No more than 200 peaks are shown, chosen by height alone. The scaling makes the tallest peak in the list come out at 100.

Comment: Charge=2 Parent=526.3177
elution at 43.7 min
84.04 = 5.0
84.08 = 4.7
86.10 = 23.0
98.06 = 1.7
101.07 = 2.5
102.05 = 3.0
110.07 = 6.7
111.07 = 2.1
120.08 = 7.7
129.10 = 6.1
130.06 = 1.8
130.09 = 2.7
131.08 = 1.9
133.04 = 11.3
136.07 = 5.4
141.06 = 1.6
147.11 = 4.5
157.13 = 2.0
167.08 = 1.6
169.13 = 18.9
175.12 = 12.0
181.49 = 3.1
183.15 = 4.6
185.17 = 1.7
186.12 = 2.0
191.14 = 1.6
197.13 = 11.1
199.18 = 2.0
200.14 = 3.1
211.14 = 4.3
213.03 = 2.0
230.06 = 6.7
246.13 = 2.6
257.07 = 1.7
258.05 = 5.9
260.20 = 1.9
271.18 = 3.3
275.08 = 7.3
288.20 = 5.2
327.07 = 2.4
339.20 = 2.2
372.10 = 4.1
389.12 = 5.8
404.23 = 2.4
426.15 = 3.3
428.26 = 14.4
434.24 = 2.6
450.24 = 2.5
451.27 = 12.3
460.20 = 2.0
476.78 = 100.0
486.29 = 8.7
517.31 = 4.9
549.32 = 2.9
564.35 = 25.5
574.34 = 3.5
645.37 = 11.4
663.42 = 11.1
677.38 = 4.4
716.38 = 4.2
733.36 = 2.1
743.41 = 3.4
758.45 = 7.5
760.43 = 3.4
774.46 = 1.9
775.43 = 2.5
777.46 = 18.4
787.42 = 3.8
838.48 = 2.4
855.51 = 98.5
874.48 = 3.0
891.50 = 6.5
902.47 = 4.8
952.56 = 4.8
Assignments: 175.12 y1 +R, 404.23 y3 +QT, 517.31 y4 +L, 645.37 y5 +Q, 758.45 y6 +L, 855.51 y7 +P, 428.26 y7 2+, 952.56 y8 +P, 476.78 y8 2+, 197.13 b2 +VP, 838.48 y7-NH3, 169.13 a2, 183.15 PL-CO internal, 211.14 PL internal, 84.04 Q-NH3 immonium, 86.10 L/I immonium, 101.07 Q immonium
Best match: VPPLQLQTR (confidence 99%)
Modifications: none
Elemental formula: C47H82N14O13
Calculated mass: 1050.6186 Da
Share of listed intensity explained: 56%
Bonds covered: 7 of 8
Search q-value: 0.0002
Protein: Uncharacterized protein (TGME49_207370, S8GKV7)
Taxon: Toxoplasma gondii
Neutral mass: 1050.621 Da
Stretches of unproven order: Q7-T8
Probable second peptide in the scan: C(cam)NNVLYLR (2+, m/z 526.27): 275.08 b2, 288.20 y2, 389.12 b3, 451.27 y3, 564.35 y4, 663.42 y5, 777.46 y6, 891.50 y7

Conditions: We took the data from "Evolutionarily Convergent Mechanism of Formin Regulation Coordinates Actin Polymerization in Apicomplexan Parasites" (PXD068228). The sample was sourced from Toxoplasma gondii ME49. Experimental condition: strain: ME49; extract: in-gel tryptic digest. Digested with trypsin. Measured on Orbitrap Eclipse.